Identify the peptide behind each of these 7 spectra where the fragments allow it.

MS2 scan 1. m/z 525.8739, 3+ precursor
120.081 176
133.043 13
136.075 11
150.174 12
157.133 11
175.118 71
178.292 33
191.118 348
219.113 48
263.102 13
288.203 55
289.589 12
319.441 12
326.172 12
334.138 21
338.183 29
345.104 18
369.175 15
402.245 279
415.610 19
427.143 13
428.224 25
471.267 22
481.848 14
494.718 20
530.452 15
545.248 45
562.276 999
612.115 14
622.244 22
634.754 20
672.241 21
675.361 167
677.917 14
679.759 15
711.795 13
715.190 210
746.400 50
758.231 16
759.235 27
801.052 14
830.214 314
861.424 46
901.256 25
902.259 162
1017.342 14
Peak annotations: [(175.118, "y1 +R"), (288.203, "y2 +L"), (402.245, "y3 +N"), (562.276, "y4 +C[Carbamidomethyl]"), (675.361, "y5 +L"), (338.183, "y5++"), (746.400, "y6 +A"), (861.424, "y7 +D"), (219.113, "b2 +AF"), (334.138, "b3 +D"), (715.190, "b6 +ND[Cation:Fe]V"), (830.214, "b7 +D"), (901.256, "b8 +A"), (545.248, "y4-NH3"), (191.118, "a2"), (263.102, "internal FD"), (120.081, "imm F"), (133.043, "imm C(cam)")]
Peptide: AFDNDVDALC[Carbamidomethyl]NLR with an iron(III) ion in place of three protons (+52.911 Da) (unlocalised) - strong
Taxon: Mus musculus

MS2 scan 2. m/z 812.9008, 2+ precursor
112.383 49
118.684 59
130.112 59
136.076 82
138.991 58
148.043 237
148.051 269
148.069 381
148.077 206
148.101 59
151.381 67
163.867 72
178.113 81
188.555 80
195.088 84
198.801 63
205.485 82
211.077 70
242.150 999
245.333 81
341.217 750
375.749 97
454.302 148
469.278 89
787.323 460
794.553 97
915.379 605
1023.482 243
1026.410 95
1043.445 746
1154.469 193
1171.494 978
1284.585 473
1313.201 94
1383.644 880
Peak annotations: [(787.323, "y7"), (915.379, "y8 +Q"), (1043.445, "y9 +Q"), (1171.494, "y10 +Q"), (1284.585, "y11 +L"), (1383.644, "y12 +V"), (242.150, "b2 +IQ"), (341.217, "b3 +V"), (454.302, "b4 +L"), (1026.410, "y9-NH3"), (1154.469, "y10-NH3"), (469.278, "internal QVLQ")]
Peptide: IQVLQQQADD[Dehydrated]AEER - very weak; IQVLQQQAD[Dehydrated]DAEER - very weak; IQVLQQQADDAE[Dehydrated]ER - very weak; IQVLQQQADDAEE[Dehydrated]R - very weak
Localization is not certain.

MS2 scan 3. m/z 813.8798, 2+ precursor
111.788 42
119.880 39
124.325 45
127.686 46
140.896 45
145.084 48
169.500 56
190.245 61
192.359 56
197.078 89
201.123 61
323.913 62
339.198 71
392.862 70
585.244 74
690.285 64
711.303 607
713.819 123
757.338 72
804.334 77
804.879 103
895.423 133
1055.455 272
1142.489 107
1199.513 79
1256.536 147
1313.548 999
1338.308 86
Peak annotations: [(711.303, "y7"), (895.423, "y9 +AI"), (1055.455, "y10 +C[Carbamidomethyl]"), (1142.489, "y11 +S"), (1199.513, "y12 +G"), (1256.536, "y13 +G"), (1313.548, "y14 +G"), (713.819, "y15++ +I"), (757.338, "y16++ +S"), (201.123, "b2 +IS"), (804.879, "parent-H2O++")]
Peptide: ISIGGGSC[Carbamidomethyl]AIS[Formyl]GGYGSR - weak; ISIGGGSC[Carbamidomethyl]AISGGYGS[Formyl]R - weak
Localization is not certain.

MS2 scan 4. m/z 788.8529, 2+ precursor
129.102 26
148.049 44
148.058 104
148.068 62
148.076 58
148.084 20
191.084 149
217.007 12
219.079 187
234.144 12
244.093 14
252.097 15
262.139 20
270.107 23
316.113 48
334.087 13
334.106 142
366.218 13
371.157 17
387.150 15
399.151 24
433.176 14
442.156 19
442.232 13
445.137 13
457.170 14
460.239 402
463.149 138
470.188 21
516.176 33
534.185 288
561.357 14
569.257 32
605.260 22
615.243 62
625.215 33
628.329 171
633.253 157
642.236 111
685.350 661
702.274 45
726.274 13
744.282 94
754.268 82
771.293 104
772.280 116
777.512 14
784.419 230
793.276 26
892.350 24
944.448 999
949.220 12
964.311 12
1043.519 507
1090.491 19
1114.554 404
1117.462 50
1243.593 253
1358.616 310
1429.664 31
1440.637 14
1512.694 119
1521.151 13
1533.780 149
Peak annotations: [(262.139, "y2 +S[Formyl]K"), (460.239, "y4 +PT"), (628.329, "y6 +PA"), (685.350, "y7 +G"), (784.419, "y8 +V"), (944.448, "y9 +C[Carbamidomethyl]"), (1043.519, "y10 +V"), (1114.554, "y11 +A"), (1243.593, "y12 +E"), (1358.616, "y13 +D"), (1429.664, "y14 +A"), (219.079, "b2 +M[Oxidation]A"), (334.106, "b3 +D"), (463.149, "b4 +E"), (534.185, "b5 +A"), (633.253, "b6 +V"), (892.350, "b8 +C[Carbamidomethyl]V"), (1117.462, "b11 +GPA"), (129.102, "y1-H2O"), (442.232, "y4-H2O"), (270.107, "b3-CH4SO"), (399.151, "b4-CH4SO"), (445.137, "b4-H2O"), (470.188, "b5-CH4SO"), (516.176, "b5-H2O"), (569.257, "b6-CH4SO"), (615.243, "b6-H2O"), (191.084, "a2"), (605.260, "a6"), (316.113, "internal ADE"), (387.150, "internal ADEA")]
Peptide: M[Oxidation]ADEAVC[Carbamidomethyl]VGPAPTS[Formyl]K - weak; M[Oxidation]ADEAVC[Carbamidomethyl]VGPAPT[Formyl]SK - weak
Localization is not certain.
Taxon: Mus musculus

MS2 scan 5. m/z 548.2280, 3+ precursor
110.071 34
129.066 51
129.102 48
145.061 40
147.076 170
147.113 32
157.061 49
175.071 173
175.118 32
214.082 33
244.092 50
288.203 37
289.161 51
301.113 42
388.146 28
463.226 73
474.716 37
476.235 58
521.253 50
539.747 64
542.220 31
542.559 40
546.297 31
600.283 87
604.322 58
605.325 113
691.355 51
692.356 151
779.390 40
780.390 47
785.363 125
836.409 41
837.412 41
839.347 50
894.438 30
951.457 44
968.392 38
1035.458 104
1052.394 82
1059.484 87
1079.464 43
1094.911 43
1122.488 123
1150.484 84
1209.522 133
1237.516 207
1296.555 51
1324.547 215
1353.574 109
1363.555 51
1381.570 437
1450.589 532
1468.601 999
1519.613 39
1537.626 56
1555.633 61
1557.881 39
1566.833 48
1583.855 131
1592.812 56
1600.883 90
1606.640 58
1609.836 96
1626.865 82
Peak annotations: [(175.118, "y1 +R"), (463.226, "y5"), (600.283, "y6 +H"), (785.363, "y8 +GQ"), (474.716, "y9++ +Y"), (1035.458, "y10 +S"), (1122.488, "y11 +S"), (1237.516, "y12 +S[Formyl]"), (1324.547, "y13 +S"), (1381.570, "y14 +G"), (1468.601, "y15 +S"), (1555.633, "y16 +S"), (175.071, "b2 +SS"), (1363.555, "y14-H2O"), (1450.589, "y15-H2O"), (1537.626, "y16-H2O"), (157.061, "b2-H2O"), (244.092, "b3-H2O"), (301.113, "b4-H2O"), (388.146, "b5-H2O"), (147.076, "a2"), (542.220, "parent-H2O+++"), (145.061, "internal SG"), (110.071, "imm H"), (542.559, "parent-H2O+++ 13C")]
Peptide: SSSGSS[Formyl]SSYGQHGSGSR - weak; SSSGSSS[Formyl]SYGQHGSGSR - very weak; SSSGS[Formyl]SSSYGQHGSGSR - very weak
Localization is not certain.
Taxon: Homo sapiens

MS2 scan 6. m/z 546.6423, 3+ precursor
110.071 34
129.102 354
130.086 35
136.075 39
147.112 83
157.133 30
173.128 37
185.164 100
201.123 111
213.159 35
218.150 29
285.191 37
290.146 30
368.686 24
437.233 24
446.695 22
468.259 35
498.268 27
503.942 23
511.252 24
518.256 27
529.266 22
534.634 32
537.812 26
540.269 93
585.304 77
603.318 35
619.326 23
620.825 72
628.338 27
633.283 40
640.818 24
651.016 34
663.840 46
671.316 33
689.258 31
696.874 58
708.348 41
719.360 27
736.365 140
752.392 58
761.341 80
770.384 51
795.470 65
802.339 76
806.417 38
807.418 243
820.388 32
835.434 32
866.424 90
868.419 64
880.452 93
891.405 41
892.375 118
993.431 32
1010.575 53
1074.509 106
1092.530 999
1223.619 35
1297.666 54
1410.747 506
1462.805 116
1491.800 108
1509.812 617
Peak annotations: [(147.112, "y1 +K"), (529.266, "y5"), (628.338, "y6 +V"), (585.304, "y10++"), (1297.666, "y11 +Q"), (1410.747, "y12 +I"), (1509.812, "y13 +V"), (503.942, "y13+++"), (1010.575, "b8"), (1491.800, "b13"), (129.102, "y1-H2O"), (130.086, "y1-NH3"), (640.818, "y11-NH3++"), (696.874, "y12-H2O++"), (110.071, "imm H"), (136.075, "imm Y")]
Peptide: KVIQYLAH[Carbamidomethyl]VASSHK - weak

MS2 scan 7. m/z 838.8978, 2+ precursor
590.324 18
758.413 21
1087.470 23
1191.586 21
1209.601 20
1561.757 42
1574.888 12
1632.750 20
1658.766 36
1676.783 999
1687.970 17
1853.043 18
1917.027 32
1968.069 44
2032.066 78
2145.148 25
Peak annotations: [(590.324, "y5"), (1561.757, "y14"), (1087.470, "b10"), (1676.783, "parent")]
Peptide: DFTATFGPLDSLNTR plus a sodium ion in place of a proton (+21.982 Da), site not determined - weak

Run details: Species of origin: Mus musculus. Digestion: trypsin. MS/MS acquired on Orbitrap Fusion Lumos. Peaks come from MaxQuant's processed lists, in which most multiply charged fragments are given as 1+.